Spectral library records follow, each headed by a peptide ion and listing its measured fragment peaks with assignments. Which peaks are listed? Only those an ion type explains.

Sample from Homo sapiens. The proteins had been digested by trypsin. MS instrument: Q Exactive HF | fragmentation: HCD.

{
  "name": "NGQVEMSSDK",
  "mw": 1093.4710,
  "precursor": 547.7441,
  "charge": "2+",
  "peakList": [[795.354,100,"y7"],[696.287,92,"y6"],[567.244,57,"y5"],[283.104,55,"b3-NH3"],[300.130,55,"b3"],[436.204,51,"y4"],[172.072,43,"b2"],[678.276,33,"y6-H2O"],[129.102,32,"y1-H2O"],[349.172,25,"y3"],[147.113,21,"y1"],[186.087,18,"internal GQ"],[262.140,16,"y2"],[453.206,16,"y8-H2O(2+)"],[144.077,14,"a2"],[906.387,13,"y8-NH3"],[282.120,13,"b3-H2O"],[980.434,12,"y9"],[130.086,11,"y1-NH3"],[923.413,11,"y8"],[229.118,11,"internal VE"],[421.139,7,"internal MSSD"],[155.045,7,"b2-NH3"]]
}
ID confidence: 99%